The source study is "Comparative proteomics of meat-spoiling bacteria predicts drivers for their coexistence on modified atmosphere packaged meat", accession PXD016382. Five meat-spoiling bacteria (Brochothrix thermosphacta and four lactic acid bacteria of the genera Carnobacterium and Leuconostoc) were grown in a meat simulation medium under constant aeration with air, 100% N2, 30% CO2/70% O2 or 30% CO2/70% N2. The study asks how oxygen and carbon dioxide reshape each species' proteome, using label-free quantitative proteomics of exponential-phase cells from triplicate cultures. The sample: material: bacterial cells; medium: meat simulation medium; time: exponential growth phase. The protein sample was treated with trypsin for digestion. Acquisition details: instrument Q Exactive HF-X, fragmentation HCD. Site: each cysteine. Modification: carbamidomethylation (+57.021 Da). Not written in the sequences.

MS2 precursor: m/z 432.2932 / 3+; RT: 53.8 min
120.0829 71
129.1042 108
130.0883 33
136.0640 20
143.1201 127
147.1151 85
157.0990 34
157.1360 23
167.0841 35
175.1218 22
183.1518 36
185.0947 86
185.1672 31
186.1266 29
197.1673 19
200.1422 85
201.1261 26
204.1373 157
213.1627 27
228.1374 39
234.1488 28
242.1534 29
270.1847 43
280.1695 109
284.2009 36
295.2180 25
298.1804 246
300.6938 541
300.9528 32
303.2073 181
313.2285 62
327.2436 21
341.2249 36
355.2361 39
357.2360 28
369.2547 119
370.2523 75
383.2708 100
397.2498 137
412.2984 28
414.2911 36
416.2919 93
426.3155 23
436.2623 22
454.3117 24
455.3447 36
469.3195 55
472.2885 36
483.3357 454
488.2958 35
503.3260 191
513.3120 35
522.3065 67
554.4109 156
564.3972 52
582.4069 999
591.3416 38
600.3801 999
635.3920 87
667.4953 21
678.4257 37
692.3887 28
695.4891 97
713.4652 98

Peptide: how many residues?
Residue count: 13.

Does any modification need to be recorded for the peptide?
No modification to report.

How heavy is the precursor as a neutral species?
The value is 1293.858 Da, the product of (m/z − 1.00728) and 3.

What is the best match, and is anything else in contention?
KAIGLVLPSLVGK (almost certain, 99%)

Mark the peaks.
y1 +K: 147.1151
y2 +G: 204.1373
y3 +V: 303.2073
y4 +L: 416.2919
y5 +S: 503.3260
y6 +P: 600.3801
y6++: 300.6938
y7 +L: 713.4652
y7++: 357.2360
b2 +KA: 200.1422
b3 +I: 313.2285
b4 +G: 370.2523
b5 +L: 483.3357
b6 +V: 582.4069
b7 +L: 695.4891
y1-H2O: 129.1042
y1-NH3: 130.0883
y2-H2O: 186.1266
y9-H2O++: 454.3117
b3-H2O: 295.2180
b6-H2O: 564.3972
a6: 554.4109
a7: 667.4953
int VG: 157.0990
int PS-H2O: 167.0841
int PS: 185.0947
int LV-CO: 185.1672
int SL: 201.1261
int LV: 213.1627
int AIG: 242.1534
int GLV: 270.1847
int LPS-H2O: 280.1695
int IGL: 284.2009
int LPS: 298.1804
int AIGL: 355.2361
int IGLV: 383.2708
int VLPS: 397.2498

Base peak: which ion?
The signal at m/z 582.4069 corresponds to b6, namely the first 6 residues (KAIGLV), charge 1+.

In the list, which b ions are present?
b2, b3, b4, b5, b6 and b7.